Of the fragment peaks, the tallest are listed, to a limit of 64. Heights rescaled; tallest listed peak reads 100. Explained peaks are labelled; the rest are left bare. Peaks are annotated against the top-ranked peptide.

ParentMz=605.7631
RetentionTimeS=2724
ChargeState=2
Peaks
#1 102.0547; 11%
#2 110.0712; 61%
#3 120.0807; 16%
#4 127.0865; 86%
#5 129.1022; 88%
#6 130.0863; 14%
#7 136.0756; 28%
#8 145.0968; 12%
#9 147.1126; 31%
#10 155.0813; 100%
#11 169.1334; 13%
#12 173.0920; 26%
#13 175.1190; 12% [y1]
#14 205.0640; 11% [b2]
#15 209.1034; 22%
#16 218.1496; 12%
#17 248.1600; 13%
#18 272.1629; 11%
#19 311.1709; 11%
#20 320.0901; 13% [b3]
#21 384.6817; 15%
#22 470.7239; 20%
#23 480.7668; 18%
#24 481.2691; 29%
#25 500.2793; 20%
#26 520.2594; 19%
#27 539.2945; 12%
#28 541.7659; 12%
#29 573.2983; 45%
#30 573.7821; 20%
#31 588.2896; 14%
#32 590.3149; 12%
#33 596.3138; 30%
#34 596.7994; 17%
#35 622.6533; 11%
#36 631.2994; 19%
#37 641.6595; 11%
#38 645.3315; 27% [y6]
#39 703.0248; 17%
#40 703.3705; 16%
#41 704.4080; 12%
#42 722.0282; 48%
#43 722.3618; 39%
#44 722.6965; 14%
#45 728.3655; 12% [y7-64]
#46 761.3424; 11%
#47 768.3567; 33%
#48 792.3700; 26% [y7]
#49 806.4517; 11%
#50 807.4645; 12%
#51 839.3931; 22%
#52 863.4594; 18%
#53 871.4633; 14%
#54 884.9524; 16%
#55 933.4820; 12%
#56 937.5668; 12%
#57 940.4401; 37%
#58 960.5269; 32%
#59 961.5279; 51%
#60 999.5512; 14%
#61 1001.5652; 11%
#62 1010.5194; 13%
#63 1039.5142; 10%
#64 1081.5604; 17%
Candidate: M(ox)GDVM(ox)GDLQGR
Confidence: 90%
Next best: none
Modified residues: oxidation on M1 and oxidation on M5
Chemical formula: C46H79N15O19S2
Error: -0.1 ppm
Share of listed intensity explained: 7%
Cleavages seen: 5 of 10
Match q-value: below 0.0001

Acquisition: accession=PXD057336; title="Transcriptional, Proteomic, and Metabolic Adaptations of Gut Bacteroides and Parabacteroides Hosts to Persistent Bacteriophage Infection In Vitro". The protease used was trypsin. Spectra were recorded on Orbitrap Exploris 480 using HCD fragmentation.